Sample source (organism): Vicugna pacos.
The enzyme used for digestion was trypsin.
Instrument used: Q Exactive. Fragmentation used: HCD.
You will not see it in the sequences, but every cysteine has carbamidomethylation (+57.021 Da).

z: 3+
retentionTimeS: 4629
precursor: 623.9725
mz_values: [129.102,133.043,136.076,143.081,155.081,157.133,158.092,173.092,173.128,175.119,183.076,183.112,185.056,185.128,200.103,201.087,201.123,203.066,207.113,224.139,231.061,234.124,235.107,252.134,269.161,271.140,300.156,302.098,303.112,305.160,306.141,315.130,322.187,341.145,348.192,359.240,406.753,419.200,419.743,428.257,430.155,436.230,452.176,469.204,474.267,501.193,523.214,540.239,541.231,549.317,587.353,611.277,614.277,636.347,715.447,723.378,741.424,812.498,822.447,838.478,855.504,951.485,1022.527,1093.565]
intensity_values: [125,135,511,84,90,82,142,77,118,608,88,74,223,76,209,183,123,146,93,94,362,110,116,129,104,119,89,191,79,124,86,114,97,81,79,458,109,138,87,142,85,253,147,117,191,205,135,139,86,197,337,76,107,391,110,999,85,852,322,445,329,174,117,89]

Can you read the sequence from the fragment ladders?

The 3+ precursor ion, m/z 623.9725, has neutral mass 1868.896 Da.

The y-ion series, read from the C-terminus, with a start of 19.018 (water plus a proton):
y1 175.119: +156.101 = R
y2 322.187: +147.068 = F
y3 436.230: +114.043 = N
y4 549.317: +113.087 = L/I
y5 636.347: +87.030 = S
y6 723.378: +87.031 = S
y7 822.447: +99.069 = V
y8 951.485: +129.038 = E
y9 1022.527: +71.042 = A
y10 1093.565: +71.038 = A
The last y ion falls 776.34 short of MH+, which corresponds to a gap of unknown composition

Beginning at a proton (1.007), read the b ions from the N-terminus:
b2 231.061: +230.054 = maybe D + D
b3 302.098: +71.037 = A
b4 430.155: +128.057 = Q
b5 501.193: +71.038 = A
b6 614.277: +113.084 = L/I

b 614.277 plus y 1093.565 differs from the neutral mass plus two protons by 163.07 = Y

Reading, N- to C-terminus: [230.054]AQALYAAEVSSLNFR (unresolved stretches are given as masses). Mass does not tell L from I, so L stands for either.

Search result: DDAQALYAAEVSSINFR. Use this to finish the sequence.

DD weighs 230.054, for the gap of 230.054.
Calculated mass 1868.890 Da; observed 1868.896 Da.

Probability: 99%
Peak labels:
* 175.119 = y1
* 322.187 = y2
* 436.230 = y3
* 549.317 = y4
* 636.347 = y5
* 723.378 = y6
* 822.447 = y7
* 951.485 = y8
* 1022.527 = y9
* 1093.565 = y10
* 231.061 = b2
* 302.098 = b3
* 430.155 = b4
* 501.193 = b5
* 614.277 = b6
* 158.092 = y1-NH3
* 305.160 = y2-NH3
* 419.200 = y3-NH3
* 203.066 = a2
* 143.081 = int(AA)
* 157.133 = int(AL-CO)
* 173.092 = int(AE-CO)
* 173.128 = int(SI-CO)
* 183.076 = int(AE-H2O)
* 183.112 = int(SI-H2O)
* 185.128 = int(AL)
* 200.103 = int(AQ)
* 201.087 = int(AE)
* 201.123 = int(SI)
* 207.113 = int(YA-CO)
* 235.107 = int(YA)
* 271.140 = int(AQA)
* 300.156 = int(AEV)
* 315.130 = int(DAQ)
* 348.192 = int(ALY)
* 136.076 = Imm-Y